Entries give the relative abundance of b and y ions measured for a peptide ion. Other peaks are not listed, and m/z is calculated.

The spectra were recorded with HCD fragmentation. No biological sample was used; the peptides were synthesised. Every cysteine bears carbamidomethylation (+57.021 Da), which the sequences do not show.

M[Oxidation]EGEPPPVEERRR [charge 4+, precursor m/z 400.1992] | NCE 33
BEGIN PEAKS
163.112 : 2 = y3+++
175.119 : 26 = y1+
244.164 : 6 = y3++
277.085 : 20 = b2+
308.686 : 7 = y4++
314.514 : 2 = y7+++
331.220 : 1 = y2+
334.107 : 10 = b3+
346.865 : 5 = y8+++
373.207 : 5 = y5++
379.216 : 3 = y9+++
422.741 : 13 = y6++
463.149 : 27 = b4+
471.267 : 100 = y7++
487.321 : 2 = y3+
519.794 : 25 = y8++
560.202 : 9 = b5+
568.320 : 5 = y9++
END PEAKS

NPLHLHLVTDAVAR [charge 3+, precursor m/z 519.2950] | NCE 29
BEGIN PEAKS
175.119 : 5 = y1+
212.103 : 6 = b2+
246.156 : 4 = y2+
266.148 : 1 = y5++
316.672 : 3 = y6++
325.187 : 8 = b3+
345.224 : 7 = y3+
356.698 : 26 = b6++
366.206 : 1 = y7++
413.240 : 37 = b7++
416.262 : 22 = y4+
422.748 : 2 = y8++
462.246 : 3 = b4+
462.774 : 15 = b8++
491.277 : 10 = y9++
513.298 : 13 = b9++
531.289 : 28 = y5+
547.819 : 10 = y10++
570.812 : 6 = b10++
575.330 : 4 = b5+
606.330 : 3 = b11++
616.349 : 40 = y11++
632.336 : 100 = y6+
655.864 : 1 = b12++
672.891 : 19 = y12++
712.389 : 22 = b6+
721.417 : 9 = y13++
731.405 : 42 = y7+
825.473 : 6 = b7+
844.489 : 13 = y8+
981.548 : 8 = y9+
1094.632 : 2 = y10+
END PEAKS

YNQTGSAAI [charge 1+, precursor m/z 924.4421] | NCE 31
BEGIN PEAKS
132.102 : 6 = y1+
203.139 : 14 = y2+
278.114 : 100 = b2+
406.172 : 98 = b3+
507.220 : 48 = b4+
519.277 : 34 = y6+
564.241 : 21 = b5+
647.336 : 9 = y7+
651.273 : 18 = b6+
722.310 : 41 = b7+
793.348 : 29 = b8+
END PEAKS

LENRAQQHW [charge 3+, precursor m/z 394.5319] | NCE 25
BEGIN PEAKS
205.097 : 6 = y1+
243.134 : 8 = b2+
342.156 : 8 = y2+
413.209 : 2 = y6++
470.231 : 74 = y7++
489.249 : 2 = b8++
534.752 : 100 = y8++
840.432 : 2 = b7+
END PEAKS

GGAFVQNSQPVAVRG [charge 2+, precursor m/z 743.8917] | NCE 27
BEGIN PEAKS
186.087 : 13 = b3+
232.140 : 22 = y2+
331.209 : 17 = y3+
333.156 : 42 = b4+
402.246 : 36 = y4+
432.224 : 28 = b5+
501.314 : 4 = y5+
528.283 : 6 = y10++
560.283 : 10 = b6+
577.817 : 5 = y11++
598.367 : 100 = y6+
651.352 : 6 = y12++
674.326 : 4 = b7+
686.870 : 1 = y13++
706.376 : 2 = b14++
726.426 : 20 = y7+
761.358 : 4 = b8+
813.458 : 32 = y8+
889.416 : 8 = b9+
927.501 : 50 = y9+
1055.559 : 72 = y10+
1085.537 : 3 = b11+
1154.628 : 21 = y11+
1156.575 : 2 = b12+
1255.643 : 2 = b13+
1301.696 : 1 = y12+
END PEAKS

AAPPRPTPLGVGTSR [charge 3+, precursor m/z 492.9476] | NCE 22
BEGIN PEAKS
143.081 : 12 = b2+
393.727 : 2 = y8++
420.220 : 14 = y4+
451.266 : 2 = b9++
479.777 : 2 = b10++
492.777 : 10 = y10++
529.311 : 2 = b11++
576.310 : 14 = y6+
619.354 : 20 = y12++
667.881 : 100 = y13++
END PEAKS

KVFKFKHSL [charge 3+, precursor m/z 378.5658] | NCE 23
BEGIN PEAKS
110.071 : 4 = imm. H
132.102 : 13 = y1+
219.134 : 20 = y2+
228.171 : 2 = b2+
316.182 : 10 = y5++
356.193 : 11 = y3+
375.239 : 4 = b3+
380.229 : 8 = y6++
389.752 : 2 = b6++
453.763 : 49 = y7++
458.282 : 9 = b7++
484.288 : 9 = y4+
501.798 : 13 = b8++
503.298 : 100 = y8++
631.356 : 15 = y5+
650.402 : 3 = b5+
759.451 : 8 = y6+
778.497 : 3 = b6+
906.520 : 2 = y7+
END PEAKS

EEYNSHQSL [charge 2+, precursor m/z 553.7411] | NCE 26
BEGIN PEAKS
132.102 : 26 = y1+
219.134 : 25 = y2+
259.092 : 46 = b2+
343.167 : 3 = y6++
347.193 : 10 = y3+
424.698 : 47 = y7++
484.251 : 15 = y4+
571.283 : 50 = y5+
685.326 : 69 = y6+
848.390 : 100 = y7+
888.348 : 9 = b7+
975.380 : 5 = b8+
977.432 : 6 = y8+
END PEAKS